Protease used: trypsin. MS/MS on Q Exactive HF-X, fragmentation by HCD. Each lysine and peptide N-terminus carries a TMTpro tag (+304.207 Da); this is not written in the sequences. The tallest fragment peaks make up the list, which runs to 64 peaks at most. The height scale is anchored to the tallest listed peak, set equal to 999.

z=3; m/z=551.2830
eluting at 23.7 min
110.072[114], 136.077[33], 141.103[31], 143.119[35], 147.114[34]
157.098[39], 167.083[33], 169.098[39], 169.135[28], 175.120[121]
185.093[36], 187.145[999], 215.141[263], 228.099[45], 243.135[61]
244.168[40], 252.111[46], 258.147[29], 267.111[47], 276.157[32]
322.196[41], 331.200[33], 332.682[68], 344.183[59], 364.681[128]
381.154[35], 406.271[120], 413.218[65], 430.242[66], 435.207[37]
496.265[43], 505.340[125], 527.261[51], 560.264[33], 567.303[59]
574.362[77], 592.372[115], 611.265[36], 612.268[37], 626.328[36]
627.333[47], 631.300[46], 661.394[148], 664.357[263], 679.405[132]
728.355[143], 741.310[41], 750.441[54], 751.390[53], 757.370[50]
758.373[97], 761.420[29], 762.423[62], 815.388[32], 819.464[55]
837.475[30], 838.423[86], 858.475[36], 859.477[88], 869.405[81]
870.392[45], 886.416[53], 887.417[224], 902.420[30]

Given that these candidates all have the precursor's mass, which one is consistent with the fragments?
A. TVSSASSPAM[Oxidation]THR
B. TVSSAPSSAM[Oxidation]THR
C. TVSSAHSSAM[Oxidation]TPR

TVSSASSPAM[Oxidation]THR, labeled A.

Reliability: 90%
Marked peaks: 110.07: imm(H), 175.12: y1, 332.68: y6-CH4SO++, 364.68: y6++, 406.27: b1, 496.27: y4-CH4SO, 505.34: b2, 560.26: y4, 567.30: y5-CH4SO, 574.36: b3-H2O, 592.37: b3, 631.30: y5, 661.39: b4-H2O, 664.36: y6-CH4SO, 679.41: b4, 728.36: y6, 750.44: b5, 751.39: y7-CH4SO, 815.39: y7, 819.46: b6-H2O, 837.48: b6, 838.42: y8-CH4SO, 902.42: y8